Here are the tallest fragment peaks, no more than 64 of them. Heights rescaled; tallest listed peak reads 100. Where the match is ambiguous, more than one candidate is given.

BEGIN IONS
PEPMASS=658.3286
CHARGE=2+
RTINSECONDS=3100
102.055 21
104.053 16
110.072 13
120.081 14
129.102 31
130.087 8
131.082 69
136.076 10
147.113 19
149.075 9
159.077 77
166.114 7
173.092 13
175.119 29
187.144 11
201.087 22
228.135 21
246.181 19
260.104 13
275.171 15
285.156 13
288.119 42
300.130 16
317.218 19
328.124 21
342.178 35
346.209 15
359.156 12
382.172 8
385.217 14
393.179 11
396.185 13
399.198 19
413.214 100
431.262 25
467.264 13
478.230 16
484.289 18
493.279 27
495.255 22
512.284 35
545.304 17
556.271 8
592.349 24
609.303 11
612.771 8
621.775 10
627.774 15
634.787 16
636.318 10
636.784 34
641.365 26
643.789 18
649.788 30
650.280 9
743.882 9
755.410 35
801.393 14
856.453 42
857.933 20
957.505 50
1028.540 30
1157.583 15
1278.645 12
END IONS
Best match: SAEATTYVFAGAK
Confidence in the match: high, 99%
Mods: none; Elemental formula: C59H90N14O20; Precursor error: -2.2 ppm; Bonds covered: 10 of 12; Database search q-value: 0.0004; Source protein: Membrane protein insertase YidC (yidC, A0ABX6EF81); Residues whose order the peaks leave open: S1-A2, G11-A12
What each peak is: immonium E 102.055, immonium F 120.081, y1-18 129.102, y1-17 130.087, a2 131.082, immonium Y 136.076, y1 147.113, b2 159.077, y3 275.171, b3 288.119, y4 346.209, b4 359.156, y5 493.279, y6 592.349, y7 755.410, y8 856.453, y9 957.505, y10 1028.540, y11 1157.583

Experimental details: organism=Methylocystis hydrogenophila. Recorded for this sample: strain: SC2; material: cells. Protease for the digest: trypsin. Mass spectrometer: Q Exactive.